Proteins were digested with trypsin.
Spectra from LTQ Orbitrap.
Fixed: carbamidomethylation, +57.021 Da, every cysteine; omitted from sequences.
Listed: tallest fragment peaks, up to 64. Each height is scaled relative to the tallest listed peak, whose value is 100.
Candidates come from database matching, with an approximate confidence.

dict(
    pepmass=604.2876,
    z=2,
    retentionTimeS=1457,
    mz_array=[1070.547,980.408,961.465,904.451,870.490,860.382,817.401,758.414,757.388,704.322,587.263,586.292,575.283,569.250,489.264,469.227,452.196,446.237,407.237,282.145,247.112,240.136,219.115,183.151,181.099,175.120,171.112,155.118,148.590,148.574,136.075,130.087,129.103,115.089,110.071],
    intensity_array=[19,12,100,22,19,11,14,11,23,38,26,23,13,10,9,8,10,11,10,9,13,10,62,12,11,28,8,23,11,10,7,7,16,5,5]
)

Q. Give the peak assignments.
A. 175.120 is y1 | 219.115 is a2 | 240.136 is b3-64 | 247.112 is b2 | 446.237 is y4 | 575.283 is y5 | 704.322 is y6 | 817.401 is y7 | 904.451 is y8 | 961.465 is y9

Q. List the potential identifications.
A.
1. M[Oxidation]VGSIEEAAER (almost certain, 99%)

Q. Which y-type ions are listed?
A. y1, y4, y5, y6, y7, y8 and y9.

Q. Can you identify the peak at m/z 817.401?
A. The peak at m/z 817.401 is assigned to y7, which represents the last 7 residues (IEEAAER), charge 1+.

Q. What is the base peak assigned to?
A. The ion y9 accounts for m/z 961.465: the last 9 residues (GSIEEAAER), charge 1+.

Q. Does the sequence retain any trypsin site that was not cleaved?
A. Missed cleavages: none.